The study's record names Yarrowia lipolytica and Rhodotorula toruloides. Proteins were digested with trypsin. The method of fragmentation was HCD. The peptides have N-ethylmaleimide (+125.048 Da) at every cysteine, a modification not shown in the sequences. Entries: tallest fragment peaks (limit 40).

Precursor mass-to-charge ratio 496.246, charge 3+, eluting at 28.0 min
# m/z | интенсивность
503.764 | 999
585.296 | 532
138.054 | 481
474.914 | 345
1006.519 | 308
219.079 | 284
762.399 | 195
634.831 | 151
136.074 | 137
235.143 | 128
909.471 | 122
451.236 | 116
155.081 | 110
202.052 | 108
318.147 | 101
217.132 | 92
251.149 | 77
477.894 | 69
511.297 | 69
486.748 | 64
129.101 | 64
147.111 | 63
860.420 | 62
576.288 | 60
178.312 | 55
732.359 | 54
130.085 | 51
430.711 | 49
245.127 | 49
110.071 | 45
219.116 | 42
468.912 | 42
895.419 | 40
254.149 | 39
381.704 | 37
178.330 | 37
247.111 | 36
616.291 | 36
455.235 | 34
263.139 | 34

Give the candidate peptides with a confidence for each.
AM(+15.99)VYPFGGHHVQK
Confidence: 99%
Could also be: none in contention

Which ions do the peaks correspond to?
110.07 -> imm H; 129.10 -> y1-18; 130.09 -> y1-17; 136.07 -> imm Y; 147.11 -> y1; 155.08 -> b2-64; 217.13 -> internal PF-28; 219.08 -> b2; 219.12 -> internal M(+15.99)V-28; 235.14 -> internal VY-28; 245.13 -> internal PF; 247.11 -> internal M(+15.99)V; 254.15 -> b3-64; 263.14 -> internal VY; 318.15 -> b3; 381.70 -> y7(2+); 455.24 -> y8(2+); 474.91 -> p-64(3+); 503.76 -> y9(2+); 511.30 -> y4; 585.30 -> y10(2+); 634.83 -> y11(2+); 762.40 -> y7; 909.47 -> y8; 1006.52 -> y9